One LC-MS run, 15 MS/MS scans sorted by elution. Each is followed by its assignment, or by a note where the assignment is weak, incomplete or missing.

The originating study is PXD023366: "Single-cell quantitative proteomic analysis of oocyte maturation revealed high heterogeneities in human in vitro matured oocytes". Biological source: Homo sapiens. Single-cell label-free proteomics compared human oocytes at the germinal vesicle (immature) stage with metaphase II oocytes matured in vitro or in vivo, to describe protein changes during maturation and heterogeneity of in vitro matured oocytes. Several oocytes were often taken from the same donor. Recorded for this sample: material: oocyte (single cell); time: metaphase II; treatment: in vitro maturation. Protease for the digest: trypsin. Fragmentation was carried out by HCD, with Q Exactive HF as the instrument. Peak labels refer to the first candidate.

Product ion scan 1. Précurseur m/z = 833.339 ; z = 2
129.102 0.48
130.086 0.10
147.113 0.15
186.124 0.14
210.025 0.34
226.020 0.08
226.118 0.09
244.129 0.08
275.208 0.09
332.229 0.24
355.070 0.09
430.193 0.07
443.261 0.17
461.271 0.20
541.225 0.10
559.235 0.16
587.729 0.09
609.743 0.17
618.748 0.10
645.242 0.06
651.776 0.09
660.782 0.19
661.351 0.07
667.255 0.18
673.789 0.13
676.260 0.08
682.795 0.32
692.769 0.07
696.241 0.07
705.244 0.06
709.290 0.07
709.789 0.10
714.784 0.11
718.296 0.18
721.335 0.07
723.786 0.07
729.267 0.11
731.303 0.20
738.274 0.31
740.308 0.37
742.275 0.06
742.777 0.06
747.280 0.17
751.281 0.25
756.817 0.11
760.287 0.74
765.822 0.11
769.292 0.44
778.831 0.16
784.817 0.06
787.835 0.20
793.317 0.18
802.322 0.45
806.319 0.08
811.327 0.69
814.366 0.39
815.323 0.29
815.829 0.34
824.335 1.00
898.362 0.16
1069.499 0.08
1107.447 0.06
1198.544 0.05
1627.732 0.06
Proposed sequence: no peptide assigned
Neutral mass: 1664.663 Da

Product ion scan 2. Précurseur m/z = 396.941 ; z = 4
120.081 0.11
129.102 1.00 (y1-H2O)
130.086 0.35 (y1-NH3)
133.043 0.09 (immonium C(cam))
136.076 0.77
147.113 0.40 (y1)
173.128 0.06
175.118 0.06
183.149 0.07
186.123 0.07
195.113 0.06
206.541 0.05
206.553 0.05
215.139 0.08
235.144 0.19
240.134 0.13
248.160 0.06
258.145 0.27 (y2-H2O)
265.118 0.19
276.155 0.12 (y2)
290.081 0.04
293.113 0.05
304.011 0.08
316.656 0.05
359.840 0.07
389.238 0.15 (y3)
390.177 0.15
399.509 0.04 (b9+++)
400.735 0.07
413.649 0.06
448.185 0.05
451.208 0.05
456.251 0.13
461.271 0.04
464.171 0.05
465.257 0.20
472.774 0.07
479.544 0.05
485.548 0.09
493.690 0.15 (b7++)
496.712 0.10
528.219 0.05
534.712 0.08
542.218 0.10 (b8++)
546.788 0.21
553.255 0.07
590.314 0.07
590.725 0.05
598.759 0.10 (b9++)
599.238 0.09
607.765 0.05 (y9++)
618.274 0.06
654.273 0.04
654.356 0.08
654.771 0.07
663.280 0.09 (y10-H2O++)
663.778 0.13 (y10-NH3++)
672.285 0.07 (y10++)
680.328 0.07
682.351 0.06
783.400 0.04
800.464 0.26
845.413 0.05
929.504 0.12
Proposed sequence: LKEC[Carbamidomethyl]C[Carbamidomethyl]EKPLLEK, carrying a calcium ion in place of two protons (+37.947 Da) at an undetermined site
Match probability: 90%
Neutral mass: 1583.735 Da

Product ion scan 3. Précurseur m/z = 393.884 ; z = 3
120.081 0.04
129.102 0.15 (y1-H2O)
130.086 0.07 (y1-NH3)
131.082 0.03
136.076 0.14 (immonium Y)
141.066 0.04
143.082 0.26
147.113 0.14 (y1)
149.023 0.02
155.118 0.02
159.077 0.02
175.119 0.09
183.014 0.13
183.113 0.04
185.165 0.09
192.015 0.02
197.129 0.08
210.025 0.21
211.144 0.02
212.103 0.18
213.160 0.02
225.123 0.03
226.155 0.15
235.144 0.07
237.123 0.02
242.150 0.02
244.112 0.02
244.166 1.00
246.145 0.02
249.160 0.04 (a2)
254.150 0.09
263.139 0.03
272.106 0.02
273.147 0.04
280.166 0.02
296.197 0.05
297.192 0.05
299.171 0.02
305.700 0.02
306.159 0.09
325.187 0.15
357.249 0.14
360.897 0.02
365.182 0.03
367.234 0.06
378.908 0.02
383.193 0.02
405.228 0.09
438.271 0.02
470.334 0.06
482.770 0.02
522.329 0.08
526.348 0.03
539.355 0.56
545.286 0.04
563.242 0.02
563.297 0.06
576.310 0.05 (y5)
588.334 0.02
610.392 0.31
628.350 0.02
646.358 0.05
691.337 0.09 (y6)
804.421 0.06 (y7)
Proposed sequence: IYVIDSADRK
Match probability: 65%
Neutral mass: 1178.630 Da

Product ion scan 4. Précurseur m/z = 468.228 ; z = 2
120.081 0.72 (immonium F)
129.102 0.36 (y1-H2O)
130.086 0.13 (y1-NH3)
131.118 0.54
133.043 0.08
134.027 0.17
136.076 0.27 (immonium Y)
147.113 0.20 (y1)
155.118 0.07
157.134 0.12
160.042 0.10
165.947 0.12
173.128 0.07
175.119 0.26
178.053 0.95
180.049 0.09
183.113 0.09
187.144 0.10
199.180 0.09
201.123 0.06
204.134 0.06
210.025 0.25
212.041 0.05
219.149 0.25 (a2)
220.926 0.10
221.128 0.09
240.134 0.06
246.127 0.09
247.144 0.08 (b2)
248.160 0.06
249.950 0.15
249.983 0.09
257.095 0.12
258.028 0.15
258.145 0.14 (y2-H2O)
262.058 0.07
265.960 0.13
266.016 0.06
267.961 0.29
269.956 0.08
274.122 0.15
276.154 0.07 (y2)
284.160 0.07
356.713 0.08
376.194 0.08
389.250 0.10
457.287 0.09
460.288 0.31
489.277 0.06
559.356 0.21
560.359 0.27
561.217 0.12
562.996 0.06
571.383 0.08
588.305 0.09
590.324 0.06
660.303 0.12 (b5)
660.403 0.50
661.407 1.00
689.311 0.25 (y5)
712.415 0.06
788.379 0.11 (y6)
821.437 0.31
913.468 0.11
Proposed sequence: FVYLDEK with a sodium ion in place of a proton (+21.982 Da) (unlocalised)
Match probability: 55%
Neutral mass: 934.441 Da

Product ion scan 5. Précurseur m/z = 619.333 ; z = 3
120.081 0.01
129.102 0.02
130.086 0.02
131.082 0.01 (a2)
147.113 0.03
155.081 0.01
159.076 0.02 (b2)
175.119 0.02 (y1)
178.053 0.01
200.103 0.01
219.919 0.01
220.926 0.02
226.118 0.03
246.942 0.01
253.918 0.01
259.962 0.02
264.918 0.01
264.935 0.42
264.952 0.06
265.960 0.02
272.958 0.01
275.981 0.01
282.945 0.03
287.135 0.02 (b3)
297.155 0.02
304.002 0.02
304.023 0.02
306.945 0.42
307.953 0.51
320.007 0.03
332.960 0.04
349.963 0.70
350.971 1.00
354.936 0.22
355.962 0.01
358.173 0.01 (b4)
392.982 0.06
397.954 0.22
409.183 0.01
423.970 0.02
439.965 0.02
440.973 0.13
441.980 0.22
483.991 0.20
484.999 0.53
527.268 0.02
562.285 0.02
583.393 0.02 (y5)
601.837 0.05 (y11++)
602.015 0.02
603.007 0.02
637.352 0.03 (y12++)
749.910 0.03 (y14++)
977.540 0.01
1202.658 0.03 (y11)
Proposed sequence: SAQAPQAPGDNHVVPVLR
Match probability: 85%
Modifications: none
Formula: C80H130N26O25
Explained intensity: 4%
Bonds covered: 7 of 17
Neutral mass: 1854.977 Da

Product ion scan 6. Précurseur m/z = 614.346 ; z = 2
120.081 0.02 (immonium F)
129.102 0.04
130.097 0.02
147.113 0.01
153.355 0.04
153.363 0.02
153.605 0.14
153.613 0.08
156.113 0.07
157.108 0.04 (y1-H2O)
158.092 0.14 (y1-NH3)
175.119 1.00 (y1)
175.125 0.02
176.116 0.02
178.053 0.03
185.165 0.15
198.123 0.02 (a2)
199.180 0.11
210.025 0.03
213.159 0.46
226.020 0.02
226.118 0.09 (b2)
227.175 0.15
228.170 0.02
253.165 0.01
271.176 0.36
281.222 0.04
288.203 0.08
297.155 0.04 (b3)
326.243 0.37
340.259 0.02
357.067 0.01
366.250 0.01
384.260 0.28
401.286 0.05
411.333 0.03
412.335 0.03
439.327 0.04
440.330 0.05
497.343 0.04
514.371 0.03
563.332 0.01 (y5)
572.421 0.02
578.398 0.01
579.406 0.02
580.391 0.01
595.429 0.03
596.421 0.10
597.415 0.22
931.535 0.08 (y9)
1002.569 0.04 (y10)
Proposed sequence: PQAPATVGLAFR
Match probability: 15%
Not ruled out: AFTRSTYLIR, 10%
More than one sequence is compatible with the scan.
Neutral mass: 1226.677 Da

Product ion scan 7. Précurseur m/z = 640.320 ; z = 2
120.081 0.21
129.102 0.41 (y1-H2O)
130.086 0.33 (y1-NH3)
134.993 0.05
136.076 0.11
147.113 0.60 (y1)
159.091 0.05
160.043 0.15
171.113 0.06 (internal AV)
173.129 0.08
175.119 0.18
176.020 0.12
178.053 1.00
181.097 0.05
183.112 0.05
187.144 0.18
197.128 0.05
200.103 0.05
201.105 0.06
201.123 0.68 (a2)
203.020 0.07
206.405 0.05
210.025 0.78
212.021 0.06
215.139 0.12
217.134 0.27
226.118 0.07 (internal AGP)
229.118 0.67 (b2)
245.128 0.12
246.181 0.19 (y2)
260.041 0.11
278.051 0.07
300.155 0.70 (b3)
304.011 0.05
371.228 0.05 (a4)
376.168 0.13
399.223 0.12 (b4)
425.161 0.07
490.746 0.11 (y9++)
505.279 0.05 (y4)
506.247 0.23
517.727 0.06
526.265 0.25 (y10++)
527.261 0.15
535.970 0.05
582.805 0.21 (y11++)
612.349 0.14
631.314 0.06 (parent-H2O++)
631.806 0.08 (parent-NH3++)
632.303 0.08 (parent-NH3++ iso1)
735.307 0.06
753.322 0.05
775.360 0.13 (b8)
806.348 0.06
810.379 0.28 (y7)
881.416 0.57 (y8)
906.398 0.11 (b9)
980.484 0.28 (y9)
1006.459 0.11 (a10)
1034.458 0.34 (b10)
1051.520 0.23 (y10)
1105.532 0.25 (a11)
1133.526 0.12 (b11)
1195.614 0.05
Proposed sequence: DLAVAGPEMQVK with a sodium ion in place of a proton (+21.982 Da) (unlocalised)
Match probability: 90%
Neutral mass: 1278.625 Da

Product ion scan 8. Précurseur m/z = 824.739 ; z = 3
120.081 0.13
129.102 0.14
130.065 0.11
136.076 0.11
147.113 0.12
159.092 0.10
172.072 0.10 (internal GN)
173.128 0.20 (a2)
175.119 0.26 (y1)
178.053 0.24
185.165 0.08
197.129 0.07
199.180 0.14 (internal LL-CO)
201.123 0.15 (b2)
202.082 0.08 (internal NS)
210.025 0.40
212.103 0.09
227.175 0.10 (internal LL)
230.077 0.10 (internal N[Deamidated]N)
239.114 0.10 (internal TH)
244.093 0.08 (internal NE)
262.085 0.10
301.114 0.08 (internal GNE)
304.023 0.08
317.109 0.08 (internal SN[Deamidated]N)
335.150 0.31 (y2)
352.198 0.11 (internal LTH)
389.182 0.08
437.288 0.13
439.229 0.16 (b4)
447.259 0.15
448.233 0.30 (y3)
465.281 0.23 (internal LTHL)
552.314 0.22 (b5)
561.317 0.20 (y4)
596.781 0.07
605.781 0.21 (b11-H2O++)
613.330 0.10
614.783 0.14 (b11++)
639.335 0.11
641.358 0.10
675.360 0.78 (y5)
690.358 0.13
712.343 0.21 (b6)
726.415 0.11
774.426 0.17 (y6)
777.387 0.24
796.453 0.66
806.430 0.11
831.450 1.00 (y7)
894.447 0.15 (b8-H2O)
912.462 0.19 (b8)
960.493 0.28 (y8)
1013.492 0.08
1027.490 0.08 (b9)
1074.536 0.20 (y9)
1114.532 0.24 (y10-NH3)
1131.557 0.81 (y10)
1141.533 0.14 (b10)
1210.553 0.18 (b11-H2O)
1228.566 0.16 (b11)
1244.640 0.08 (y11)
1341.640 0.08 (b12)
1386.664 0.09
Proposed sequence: SLTHLC[Carbamidomethyl]LSN[Deamidated]NSLGNEGVNLLC[Carbamidomethyl]R
Match probability: 95%
Not ruled out: SLTHLC[Carbamidomethyl]LSNN[Deamidated]SLGNEGVNLLC[Carbamidomethyl]R, 5%
Too few site-determining ions to place the modification firmly.
Modifications: carbamidomethylation on C6, deamidation on N9 and carbamidomethylation on C21
Formula: C101H170N32O36S2
Explained intensity: 67%
Bonds covered: 18 of 21
Neutral mass: 2471.195 Da

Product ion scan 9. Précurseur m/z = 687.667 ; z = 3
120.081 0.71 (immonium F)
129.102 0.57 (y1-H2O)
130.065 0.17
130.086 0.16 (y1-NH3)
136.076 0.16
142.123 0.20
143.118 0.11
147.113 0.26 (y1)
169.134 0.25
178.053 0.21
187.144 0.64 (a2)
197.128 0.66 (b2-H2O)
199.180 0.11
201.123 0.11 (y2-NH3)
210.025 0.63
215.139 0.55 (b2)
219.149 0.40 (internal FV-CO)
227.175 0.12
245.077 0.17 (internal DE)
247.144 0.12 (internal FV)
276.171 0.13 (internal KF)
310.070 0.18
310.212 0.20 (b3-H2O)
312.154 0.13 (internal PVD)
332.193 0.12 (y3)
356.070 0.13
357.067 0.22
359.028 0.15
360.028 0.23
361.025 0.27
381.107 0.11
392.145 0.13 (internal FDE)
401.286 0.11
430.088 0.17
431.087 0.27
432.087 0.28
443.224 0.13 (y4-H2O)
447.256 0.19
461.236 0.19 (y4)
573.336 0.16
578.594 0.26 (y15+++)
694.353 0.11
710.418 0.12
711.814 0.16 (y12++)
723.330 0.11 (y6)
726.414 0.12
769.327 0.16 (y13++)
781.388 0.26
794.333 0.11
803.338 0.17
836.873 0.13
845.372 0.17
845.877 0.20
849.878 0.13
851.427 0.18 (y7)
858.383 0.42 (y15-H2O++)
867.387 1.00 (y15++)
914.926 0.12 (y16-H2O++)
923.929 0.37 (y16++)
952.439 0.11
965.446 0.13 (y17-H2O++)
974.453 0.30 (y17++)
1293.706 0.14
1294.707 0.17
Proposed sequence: ITLPVDFVTADKFDENAK plus a calcium ion in place of two protons (+37.947 Da), site not determined
Match probability: 90%
Neutral mass: 2059.979 Da

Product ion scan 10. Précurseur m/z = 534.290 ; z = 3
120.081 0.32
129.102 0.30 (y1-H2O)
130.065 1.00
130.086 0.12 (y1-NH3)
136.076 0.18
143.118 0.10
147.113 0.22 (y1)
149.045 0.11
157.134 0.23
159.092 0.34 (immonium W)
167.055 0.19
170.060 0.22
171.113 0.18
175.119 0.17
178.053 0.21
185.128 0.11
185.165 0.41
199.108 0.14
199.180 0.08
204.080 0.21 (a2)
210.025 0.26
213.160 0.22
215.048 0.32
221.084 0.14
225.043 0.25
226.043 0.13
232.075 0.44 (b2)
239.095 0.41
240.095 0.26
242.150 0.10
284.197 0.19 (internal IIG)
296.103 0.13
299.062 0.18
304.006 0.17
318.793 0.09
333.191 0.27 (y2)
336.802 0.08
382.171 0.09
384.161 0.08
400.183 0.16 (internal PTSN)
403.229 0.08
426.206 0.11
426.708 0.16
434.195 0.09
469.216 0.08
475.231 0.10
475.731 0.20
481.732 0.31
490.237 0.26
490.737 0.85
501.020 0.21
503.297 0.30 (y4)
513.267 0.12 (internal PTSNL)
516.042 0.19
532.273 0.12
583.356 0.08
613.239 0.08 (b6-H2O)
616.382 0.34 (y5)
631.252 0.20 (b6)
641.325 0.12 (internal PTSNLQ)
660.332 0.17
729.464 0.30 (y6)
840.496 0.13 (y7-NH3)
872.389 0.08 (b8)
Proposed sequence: AC[Carbamidomethyl]PTSNLQIIGLWK
Match probability: 99%
Modifications: carbamidomethylation on C2
Formula: C72H117N19O20S
Explained intensity: 29%
Bonds covered: 7 of 13
Neutral mass: 1599.848 Da

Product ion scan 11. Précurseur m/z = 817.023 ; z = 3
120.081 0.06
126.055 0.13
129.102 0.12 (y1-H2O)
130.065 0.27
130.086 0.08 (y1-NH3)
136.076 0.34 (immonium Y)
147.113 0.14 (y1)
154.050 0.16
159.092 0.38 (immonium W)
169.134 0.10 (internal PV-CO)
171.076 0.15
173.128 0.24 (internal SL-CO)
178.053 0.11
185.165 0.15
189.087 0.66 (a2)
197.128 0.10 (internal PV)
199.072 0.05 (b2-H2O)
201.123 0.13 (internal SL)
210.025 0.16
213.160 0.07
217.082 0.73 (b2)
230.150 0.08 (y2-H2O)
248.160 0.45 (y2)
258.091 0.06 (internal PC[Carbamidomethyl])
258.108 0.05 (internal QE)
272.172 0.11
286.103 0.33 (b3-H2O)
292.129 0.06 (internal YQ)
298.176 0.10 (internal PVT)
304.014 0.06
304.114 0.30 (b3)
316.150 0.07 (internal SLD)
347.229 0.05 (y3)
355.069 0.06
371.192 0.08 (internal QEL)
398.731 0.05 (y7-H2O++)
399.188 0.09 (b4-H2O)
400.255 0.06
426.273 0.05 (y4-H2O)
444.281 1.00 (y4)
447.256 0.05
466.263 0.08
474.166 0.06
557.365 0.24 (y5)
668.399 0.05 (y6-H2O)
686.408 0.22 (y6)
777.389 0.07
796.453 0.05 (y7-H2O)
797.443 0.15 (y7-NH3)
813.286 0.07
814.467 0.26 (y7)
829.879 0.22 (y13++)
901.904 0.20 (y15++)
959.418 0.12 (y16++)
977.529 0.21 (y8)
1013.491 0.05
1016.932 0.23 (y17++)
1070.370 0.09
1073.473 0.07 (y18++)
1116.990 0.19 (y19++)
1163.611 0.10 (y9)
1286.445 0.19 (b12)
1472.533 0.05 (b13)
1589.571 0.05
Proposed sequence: SESLDDGSPC[Carbamidomethyl]TDWYQELPVTK with a sodium ion in place of a proton (+21.982 Da); the site is not settled
Match probability: 90%
Neutral mass: 2448.047 Da

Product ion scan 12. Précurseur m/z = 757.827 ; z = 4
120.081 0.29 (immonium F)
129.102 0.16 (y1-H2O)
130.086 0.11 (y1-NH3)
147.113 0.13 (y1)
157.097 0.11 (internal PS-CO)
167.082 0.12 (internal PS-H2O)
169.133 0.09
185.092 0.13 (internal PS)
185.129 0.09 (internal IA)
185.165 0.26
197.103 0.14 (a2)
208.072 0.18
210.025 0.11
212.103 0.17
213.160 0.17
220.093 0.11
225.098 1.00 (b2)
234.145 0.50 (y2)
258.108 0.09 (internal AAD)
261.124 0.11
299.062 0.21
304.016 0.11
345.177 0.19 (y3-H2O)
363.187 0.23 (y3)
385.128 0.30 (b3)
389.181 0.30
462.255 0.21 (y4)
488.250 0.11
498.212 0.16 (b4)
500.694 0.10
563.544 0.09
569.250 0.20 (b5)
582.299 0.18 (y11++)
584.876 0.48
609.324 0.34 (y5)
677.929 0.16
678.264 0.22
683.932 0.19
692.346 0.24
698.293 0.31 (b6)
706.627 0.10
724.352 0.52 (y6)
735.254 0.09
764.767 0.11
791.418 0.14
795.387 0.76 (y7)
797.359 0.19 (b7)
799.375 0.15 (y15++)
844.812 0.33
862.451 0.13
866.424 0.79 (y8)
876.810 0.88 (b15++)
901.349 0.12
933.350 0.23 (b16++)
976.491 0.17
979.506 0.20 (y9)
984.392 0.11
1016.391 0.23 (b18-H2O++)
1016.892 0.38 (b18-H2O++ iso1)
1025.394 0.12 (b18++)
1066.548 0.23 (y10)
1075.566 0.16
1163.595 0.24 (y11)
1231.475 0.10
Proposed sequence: SHC[Carbamidomethyl]IAEVENDEM[Oxidation]PADLPSLAADFVESK plus a calcium ion in place of two protons (+37.947 Da), site not determined
Match probability: 90%
Neutral mass: 3027.279 Da

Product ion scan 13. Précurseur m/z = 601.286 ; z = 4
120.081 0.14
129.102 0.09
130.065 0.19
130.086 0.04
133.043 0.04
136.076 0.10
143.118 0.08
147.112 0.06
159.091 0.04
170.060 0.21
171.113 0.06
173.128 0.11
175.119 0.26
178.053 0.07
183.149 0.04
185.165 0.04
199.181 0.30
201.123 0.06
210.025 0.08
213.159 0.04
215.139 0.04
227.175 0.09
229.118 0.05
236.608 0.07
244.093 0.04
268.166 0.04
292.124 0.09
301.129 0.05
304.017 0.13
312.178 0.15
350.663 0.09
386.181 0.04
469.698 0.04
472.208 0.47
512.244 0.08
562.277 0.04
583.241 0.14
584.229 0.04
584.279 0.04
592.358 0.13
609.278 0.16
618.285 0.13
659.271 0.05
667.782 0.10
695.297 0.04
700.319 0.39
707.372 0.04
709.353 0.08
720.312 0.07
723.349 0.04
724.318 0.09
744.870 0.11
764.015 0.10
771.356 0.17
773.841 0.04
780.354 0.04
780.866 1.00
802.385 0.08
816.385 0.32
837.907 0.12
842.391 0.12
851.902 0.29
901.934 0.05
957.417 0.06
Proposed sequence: unknown
Neutral mass: 2401.115 Da

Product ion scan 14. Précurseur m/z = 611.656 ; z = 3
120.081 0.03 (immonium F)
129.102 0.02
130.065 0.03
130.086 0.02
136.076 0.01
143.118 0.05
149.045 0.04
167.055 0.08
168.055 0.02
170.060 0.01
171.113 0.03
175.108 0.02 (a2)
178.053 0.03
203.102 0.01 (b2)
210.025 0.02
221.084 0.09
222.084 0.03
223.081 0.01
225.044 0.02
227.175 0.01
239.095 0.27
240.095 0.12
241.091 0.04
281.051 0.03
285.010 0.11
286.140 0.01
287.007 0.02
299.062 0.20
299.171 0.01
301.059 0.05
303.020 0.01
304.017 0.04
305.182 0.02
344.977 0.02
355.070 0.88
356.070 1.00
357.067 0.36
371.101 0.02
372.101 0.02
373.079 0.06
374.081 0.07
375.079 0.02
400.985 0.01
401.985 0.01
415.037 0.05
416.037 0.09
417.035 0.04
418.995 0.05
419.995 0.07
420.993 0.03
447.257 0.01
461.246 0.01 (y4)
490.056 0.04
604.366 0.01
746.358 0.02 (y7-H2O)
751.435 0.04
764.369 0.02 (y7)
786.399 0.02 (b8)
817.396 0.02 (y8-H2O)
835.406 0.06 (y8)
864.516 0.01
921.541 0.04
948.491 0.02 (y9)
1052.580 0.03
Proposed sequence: TTANLAVDVIAS[Dehydrated]SFGQTR
Match probability: 20%
Not ruled out: TTANLAVDVIASS[Dehydrated]FGQTR, 20%
Too few site-determining ions to place the modification firmly.
Neutral mass: 1831.946 Da

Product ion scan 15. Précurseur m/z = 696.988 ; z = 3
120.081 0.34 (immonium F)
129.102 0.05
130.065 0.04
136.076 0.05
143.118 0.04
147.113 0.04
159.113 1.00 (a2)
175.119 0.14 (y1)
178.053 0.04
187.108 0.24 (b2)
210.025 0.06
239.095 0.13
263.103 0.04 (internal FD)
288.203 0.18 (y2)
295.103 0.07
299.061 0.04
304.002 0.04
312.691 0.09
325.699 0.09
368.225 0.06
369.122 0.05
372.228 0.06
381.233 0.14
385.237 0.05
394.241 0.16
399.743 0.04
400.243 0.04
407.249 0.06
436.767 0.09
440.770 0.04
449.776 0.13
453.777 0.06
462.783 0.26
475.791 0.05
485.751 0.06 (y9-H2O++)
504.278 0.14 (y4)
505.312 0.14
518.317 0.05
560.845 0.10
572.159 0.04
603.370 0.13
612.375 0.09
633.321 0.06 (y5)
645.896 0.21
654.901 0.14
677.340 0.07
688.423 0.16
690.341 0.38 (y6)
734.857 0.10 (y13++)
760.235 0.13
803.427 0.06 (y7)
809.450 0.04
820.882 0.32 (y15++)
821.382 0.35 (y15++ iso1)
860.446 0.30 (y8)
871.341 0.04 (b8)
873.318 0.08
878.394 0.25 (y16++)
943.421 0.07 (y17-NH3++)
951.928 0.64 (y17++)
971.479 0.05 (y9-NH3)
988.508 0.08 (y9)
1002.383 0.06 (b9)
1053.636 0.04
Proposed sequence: SVFDGDDLMVQGLGESELR and a sodium ion in place of a proton (+21.982 Da), position not fixed by the fragments
Match probability: 90%
Neutral mass: 2087.942 Da